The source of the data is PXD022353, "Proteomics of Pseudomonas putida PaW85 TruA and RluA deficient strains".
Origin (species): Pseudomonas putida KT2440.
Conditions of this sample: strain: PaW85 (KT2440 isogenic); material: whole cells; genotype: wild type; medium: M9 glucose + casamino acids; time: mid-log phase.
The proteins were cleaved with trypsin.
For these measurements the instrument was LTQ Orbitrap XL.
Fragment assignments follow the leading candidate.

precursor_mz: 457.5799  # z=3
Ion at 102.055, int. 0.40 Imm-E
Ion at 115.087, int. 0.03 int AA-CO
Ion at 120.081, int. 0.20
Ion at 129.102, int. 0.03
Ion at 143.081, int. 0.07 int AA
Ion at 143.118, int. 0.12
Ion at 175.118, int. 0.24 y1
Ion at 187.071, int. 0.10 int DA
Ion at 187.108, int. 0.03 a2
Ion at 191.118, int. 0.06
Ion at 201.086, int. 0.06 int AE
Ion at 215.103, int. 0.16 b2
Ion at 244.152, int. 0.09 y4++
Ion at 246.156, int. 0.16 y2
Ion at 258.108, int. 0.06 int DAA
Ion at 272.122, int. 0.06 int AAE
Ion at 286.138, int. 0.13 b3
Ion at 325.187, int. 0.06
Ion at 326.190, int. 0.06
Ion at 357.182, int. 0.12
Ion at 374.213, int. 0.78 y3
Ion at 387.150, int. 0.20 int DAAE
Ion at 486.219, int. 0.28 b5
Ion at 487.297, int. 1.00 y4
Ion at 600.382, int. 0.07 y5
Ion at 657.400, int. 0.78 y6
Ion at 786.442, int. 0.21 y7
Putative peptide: VDAAEVEGLIQAR [very high, 99%]
Backbone bonds with an ion: 10 of 12
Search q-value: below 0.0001
Protein: Cysteine--tRNA ligase (cysS, Q88IU4)
Residues: 409-421
Protein's organism: Pseudomonas putida
Precursor neutral mass: 1369.718 Da
Order not fixed by the main ion series: V1-D2, A4-E5